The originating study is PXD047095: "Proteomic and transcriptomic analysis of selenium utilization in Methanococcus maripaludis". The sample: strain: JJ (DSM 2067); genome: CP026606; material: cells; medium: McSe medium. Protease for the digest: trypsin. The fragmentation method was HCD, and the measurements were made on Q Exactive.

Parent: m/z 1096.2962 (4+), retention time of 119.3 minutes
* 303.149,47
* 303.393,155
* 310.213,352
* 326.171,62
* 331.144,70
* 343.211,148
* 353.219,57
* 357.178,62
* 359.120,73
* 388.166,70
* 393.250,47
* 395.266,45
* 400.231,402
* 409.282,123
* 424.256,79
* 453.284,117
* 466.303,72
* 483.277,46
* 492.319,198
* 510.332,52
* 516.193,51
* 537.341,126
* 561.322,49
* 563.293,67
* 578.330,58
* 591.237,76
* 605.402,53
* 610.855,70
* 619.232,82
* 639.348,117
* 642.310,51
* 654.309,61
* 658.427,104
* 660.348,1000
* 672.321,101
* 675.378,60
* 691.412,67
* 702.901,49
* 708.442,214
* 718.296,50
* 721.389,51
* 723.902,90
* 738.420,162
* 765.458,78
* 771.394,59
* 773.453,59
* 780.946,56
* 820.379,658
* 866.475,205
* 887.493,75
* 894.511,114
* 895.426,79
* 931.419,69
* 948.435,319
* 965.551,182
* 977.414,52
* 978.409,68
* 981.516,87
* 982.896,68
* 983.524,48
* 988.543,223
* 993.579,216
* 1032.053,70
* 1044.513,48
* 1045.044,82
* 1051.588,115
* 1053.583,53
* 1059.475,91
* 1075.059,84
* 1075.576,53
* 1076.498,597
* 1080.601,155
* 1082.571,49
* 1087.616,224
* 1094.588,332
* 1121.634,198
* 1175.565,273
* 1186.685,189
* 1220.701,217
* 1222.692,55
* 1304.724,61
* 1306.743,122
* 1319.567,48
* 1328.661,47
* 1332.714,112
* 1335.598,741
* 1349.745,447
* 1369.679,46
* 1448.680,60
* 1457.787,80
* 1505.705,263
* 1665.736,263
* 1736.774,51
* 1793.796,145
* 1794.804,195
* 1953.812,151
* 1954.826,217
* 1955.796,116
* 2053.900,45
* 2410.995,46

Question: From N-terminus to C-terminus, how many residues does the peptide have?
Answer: It contains 40 residues.

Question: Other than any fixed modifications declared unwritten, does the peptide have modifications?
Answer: Yes: carbamylation on K7, carbamidomethylation on C24, carbamidomethylation on C27, carbamidomethylation on C30 and carbamidomethylation on C34.

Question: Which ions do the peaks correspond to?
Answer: 343.211 is y3, 400.231 is y4, 563.293 is y5, 660.348 is y6, 820.379 is y7, 948.435 is y8, 1076.498 is y9, 1175.565 is y10, 1335.598 is y11, 1448.680 is y12, 1505.705 is y13, 1665.736 is y14, 1736.774 is y15, 1793.796 is y16, 1953.812 is y17, 977.414 is y17^2+, 2410.995 is y21, 353.219 is b4, 466.303 is b5, 537.341 is b6, 708.442 is b7, 765.458 is b8, 894.511 is b9, 993.579 is b10, 1121.634 is b11, 561.322 is b11^2+, 1220.701 is b12, 610.855 is b12^2+, 1349.745 is b13, 675.378 is b13^2+, 723.902 is b14^2+, 931.419 is y8-NH3, 1059.475 is y9-NH3, 691.412 is b7-NH3, 1332.714 is b13-NH3, 310.213 is int PIV, 326.171 is int VEP, 331.144 is int C(cam)GI, 357.178 is int EVQ, 359.120 is int DEN, 388.166 is int C(cam)VQ, 395.266 is int AIPL, 409.282 is int PIVV, 453.284 is int PLAK(carb), 510.332 is int PIVVT, 639.348 is int PLAK(carb)GE, 1794.804 is y16 isotope, 1954.826 is y17 isotope

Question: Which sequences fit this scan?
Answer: AAIPLAK(carb)GEVQVEPIVVTIDENVC(cam)GAC(cam)GIC(cam)VQQC(cam)PYGAPR
Conf.: 90%
Competing matches: nothing close

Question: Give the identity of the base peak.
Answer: At m/z 660.348: y6, corresponding to the last 6 residues (PYGAPR), charge 1+.

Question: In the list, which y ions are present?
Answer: y3, y4, y5, y6, y7, y8, y9, y10, y11, y12, y13, y14, y15, y16, y17 and y21.

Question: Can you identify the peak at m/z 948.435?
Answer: The peak at m/z 948.435 is y8: the last 8 residues (QCPYGAPR), charge 1+.

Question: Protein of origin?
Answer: CoB--CoM heterodisulfide reductase iron-sulfur subunit A (HNP87_000913, A0A7J9PBD2), residues 561 to 600 (other genes whose proteins hold it: 5).